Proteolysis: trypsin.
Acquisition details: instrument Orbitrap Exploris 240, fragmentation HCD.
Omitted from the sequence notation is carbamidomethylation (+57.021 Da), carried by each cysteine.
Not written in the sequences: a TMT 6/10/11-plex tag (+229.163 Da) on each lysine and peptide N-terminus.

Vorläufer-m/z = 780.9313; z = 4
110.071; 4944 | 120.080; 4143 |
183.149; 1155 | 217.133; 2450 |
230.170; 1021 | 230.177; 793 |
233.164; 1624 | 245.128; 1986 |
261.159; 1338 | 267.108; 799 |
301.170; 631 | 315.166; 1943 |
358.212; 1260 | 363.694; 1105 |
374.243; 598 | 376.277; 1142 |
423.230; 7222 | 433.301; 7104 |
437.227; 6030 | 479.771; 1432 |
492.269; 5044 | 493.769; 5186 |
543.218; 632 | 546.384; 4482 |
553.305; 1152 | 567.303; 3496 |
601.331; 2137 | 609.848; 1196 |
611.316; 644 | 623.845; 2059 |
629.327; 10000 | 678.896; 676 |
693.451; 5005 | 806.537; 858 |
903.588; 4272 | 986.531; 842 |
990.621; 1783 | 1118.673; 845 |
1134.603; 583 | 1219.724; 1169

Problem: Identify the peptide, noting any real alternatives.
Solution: FDHPFLFIIFEEHTQSPIFLGK (prob. 0.99)

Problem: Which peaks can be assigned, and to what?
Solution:
* 376.277 = y1
* 433.301 = y2
* 546.384 = y3
* 693.451 = y4
* 806.537 = y5
* 903.588 = y6
* 990.621 = y7
* 1118.673 = y8
* 1219.724 = y9
* 678.896 = y10 2+
* 492.269 = b2
* 629.327 = b3
* 315.166 = b3 2+
* 363.694 = b4 2+
* 437.227 = b5 2+
* 986.531 = b6
* 493.769 = b6 2+
* 567.303 = b7 2+
* 623.845 = b8 2+
* 611.316 = b3-H2O
* 601.331 = a3
* 217.133 = int(PF-CO)
* 233.164 = int(FL-CO)
* 245.128 = int(PF)
* 261.159 = int(FL)
* 267.108 = int(EH)
* 358.212 = int(PFL)
* 374.243 = int(LFI)
* 543.218 = int(FEEH)
* 110.071 = immonium H
* 120.080 = immonium F
* 230.170 = whole tag

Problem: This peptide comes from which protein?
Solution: Alpha-1-antitrypsin 1-1 (Serpina1a, P07758), residues 385 to 406.